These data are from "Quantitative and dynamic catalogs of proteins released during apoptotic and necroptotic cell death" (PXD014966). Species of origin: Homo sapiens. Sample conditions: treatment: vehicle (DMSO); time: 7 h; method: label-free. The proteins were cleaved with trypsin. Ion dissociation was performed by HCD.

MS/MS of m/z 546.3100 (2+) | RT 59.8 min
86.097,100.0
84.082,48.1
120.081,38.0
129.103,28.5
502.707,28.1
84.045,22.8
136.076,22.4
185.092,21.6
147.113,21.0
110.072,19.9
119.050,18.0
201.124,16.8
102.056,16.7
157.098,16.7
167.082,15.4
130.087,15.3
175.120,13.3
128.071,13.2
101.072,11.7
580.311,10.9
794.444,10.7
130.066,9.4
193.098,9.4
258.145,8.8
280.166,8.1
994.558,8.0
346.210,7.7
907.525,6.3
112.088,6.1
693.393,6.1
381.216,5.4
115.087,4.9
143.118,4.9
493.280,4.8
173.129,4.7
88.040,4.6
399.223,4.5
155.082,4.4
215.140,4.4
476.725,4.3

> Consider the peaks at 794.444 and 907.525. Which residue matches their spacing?
The difference is 113.081, which corresponds to leucine or isoleucine (L/I), residue mass 113.084.

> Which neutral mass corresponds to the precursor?
Take the m/z, subtract 1.00728, multiply what remains by 2, and you get 1090.605 Da.

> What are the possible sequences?
PSLTISFAQK
Probability correct: 99%
Also possible: none

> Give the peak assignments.
y(1): 147.113
y(3): 346.210
y(4): 493.280
y(5): 580.311
y(6): 693.393
y(7): 794.444
y(8): 907.525
y(9): 994.558
b(2): 185.092
b(4): 399.223
y(1)-H2O: 129.103
y(1)-NH3: 130.087
y(2)-NH3: 258.145
b(2)-H2O: 167.082
b(3)-H2O: 280.166
b(4)-H2O: 381.216
a(2): 157.098
internal SL-CO: 173.129
internal SL: 201.124
internal LT: 215.140
imm. Q-NH3: 84.045
imm. K-NH3: 84.082
imm. L/I: 86.097
imm. Q: 101.072
imm. F: 120.081

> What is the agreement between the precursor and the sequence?
Theoretical m/z = 546.3084, thus error = +2.9 ppm.

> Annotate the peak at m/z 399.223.
Peak at m/z 399.223, assigned b(4): the first 4 residues (PSLT), charge 1+.

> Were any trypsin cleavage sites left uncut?
No, none.

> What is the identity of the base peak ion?
Assignment for m/z 86.097: imm. L/I, i.e. the immonium ion of leucine or isoleucine.